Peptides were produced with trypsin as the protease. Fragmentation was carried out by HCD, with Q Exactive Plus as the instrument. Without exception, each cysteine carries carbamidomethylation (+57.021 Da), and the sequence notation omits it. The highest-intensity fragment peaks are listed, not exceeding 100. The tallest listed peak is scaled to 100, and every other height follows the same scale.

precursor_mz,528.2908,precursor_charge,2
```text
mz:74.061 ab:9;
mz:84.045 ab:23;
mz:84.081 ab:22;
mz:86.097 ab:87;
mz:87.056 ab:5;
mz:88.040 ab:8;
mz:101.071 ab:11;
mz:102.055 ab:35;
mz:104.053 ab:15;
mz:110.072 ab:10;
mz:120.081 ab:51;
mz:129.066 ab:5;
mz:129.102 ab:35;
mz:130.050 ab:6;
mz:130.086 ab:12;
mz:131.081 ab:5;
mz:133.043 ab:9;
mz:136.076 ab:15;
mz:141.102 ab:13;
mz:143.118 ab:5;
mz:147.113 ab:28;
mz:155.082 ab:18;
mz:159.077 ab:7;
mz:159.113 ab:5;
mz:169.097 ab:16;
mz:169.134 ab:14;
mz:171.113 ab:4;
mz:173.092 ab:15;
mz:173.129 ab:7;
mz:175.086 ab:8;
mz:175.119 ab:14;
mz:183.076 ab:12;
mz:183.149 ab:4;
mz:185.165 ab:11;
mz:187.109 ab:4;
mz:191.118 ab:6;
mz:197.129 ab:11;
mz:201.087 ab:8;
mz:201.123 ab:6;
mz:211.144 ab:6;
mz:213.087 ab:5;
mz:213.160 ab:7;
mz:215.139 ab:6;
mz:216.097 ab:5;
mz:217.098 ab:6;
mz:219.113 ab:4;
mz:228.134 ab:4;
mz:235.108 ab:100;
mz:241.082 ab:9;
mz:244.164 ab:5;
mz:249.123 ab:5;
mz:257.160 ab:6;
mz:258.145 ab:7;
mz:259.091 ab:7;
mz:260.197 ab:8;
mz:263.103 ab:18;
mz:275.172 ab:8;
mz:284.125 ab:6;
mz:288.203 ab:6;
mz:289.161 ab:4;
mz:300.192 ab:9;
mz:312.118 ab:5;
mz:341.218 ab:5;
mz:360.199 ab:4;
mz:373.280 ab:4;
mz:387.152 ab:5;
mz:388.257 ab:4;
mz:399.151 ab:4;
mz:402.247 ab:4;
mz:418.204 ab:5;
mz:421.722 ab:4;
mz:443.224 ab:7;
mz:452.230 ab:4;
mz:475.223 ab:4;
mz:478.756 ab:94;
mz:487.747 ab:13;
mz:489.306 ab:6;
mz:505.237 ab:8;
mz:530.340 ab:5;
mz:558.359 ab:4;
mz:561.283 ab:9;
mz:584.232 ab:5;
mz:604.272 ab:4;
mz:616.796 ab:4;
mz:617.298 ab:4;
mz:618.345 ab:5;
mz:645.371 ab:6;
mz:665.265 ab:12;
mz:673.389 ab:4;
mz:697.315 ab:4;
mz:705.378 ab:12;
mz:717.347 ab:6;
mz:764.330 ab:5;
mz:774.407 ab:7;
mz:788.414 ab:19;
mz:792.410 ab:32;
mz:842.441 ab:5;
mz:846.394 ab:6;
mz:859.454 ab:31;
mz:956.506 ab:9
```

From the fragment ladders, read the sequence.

Precursor record: m/z 528.2908 | charge 2+ | neutral mass 1054.567 Da.

y series from the C-terminal end, starting value H2O + H+ (19.018):
y1 147.113: +128.095 = K
y2 260.197: +113.084 = L/I
y3 373.280: +113.083 = L/I
y5 558.359: +185.079 = a gap, perhaps A + N, or G + Q
y6 673.389: +115.030 = D
y7 788.414: +115.025 = D
y8 859.454: +71.040 = A
y9 956.506: +97.052 = P
Difference between MH+ and the last y ion: 99.07 = V

These singly charged ions give only part of the sequence: VPADD(185.079 Da)LLK. L is written for L/I.

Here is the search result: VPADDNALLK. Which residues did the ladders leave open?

The gap of 185.079 is NA, calculated 185.080.
Peptide mass: 1054.566 Da (calculated).

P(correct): 99%
Matched peaks: 478.756 [y9++], 86.097 [imm L/I], 129.102 [y1-H2O], 859.454 [y8], 147.113 [y1], 84.081 [imm K-NH3], 788.414 [y7], 169.134 [a2], 130.086 [y1-NH3], 197.129 [b2], 956.506 [y9], 88.040 [imm D], 260.197 [y2], 284.125 [internal PAD], 87.056 [imm N], 584.232 [internal PADDNA], 558.359 [y5], 673.389 [y6], 373.280 [y3], 399.151 [internal PADD]